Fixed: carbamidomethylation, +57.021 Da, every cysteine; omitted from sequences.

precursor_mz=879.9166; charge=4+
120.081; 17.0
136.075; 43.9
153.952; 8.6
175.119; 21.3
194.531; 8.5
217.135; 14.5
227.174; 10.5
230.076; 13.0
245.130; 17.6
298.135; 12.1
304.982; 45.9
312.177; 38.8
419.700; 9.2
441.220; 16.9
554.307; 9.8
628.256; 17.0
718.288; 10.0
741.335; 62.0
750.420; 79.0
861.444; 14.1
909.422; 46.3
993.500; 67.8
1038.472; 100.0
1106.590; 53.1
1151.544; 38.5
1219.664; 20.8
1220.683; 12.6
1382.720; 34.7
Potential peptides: {"LPGQTEDPAELMLDNYDTMYLLDQPVIEHR": "fairly high, 90%"}
Molecular formula: C154H238N38O52S2
Error: -6.1 ppm
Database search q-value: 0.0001
Protein: Ribosomal biogenesis protein LAS1L (Las1l, A2BE28)
Position in protein: 696-725
Species: Mus musculus
Neutral mass: 3515.637 Da
Interpreted peaks: y1 at 175.119, y2 at 312.177, y3 at 441.220, y4 at 554.307, y6 at 750.420, y8 at 993.500, y9 at 1106.590, y10 at 1219.664, y11 at 1382.720, b7 at 741.335, b9 at 909.422, b10 at 1038.472, b11 at 1151.544, y7-NH3 at 861.444, internal LM-CO at 217.135, internal LL at 227.174, internal DN at 230.076, internal LM at 245.130, internal PAE at 298.135, internal PGQTED at 628.256, immonium Y at 136.075

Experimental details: The sample comes from Mus musculus. Experimental condition: material: male germ cells; fraction: fraction 1. The protein sample was treated with trypsin for digestion. Spectra were recorded on Q Exactive HF using HCD fragmentation.